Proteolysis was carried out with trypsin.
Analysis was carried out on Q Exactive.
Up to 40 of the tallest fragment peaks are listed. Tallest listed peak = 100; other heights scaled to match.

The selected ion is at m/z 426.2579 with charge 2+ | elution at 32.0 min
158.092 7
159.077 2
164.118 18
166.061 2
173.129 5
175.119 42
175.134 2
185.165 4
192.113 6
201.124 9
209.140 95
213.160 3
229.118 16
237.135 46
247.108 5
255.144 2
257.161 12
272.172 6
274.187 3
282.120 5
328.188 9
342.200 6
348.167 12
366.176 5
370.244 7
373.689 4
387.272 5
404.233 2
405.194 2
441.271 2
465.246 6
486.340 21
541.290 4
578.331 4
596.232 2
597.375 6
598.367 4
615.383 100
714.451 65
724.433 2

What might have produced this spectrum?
{"HVEVIVR": "firm, 99%"}

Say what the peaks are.
y1-NH3 158.09, y1 175.12, internal-VI-CO 185.17, internal-VE-CO 201.12, a2 209.14, internal-VI 213.16, internal-VE 229.12, b2 237.14, y2-NH3 257.16, y2 274.19, internal-VEV 328.19, internal-EVI 342.20, b3-H2O 348.17, b3 366.18, y3-NH3 370.24, y3 387.27, internal-VEVI 441.27, b4 465.25, y4 486.34, b5 578.33, y5-H2O 597.38, y5 615.38, y6 714.45

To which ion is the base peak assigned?
m/z 615.383 is due to y5, that is, the last 5 residues (EVIVR), charge 1+.

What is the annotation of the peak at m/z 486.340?
m/z: 486.340 | Ion: y4 | Description: the last 4 residues (VIVR), charge 1+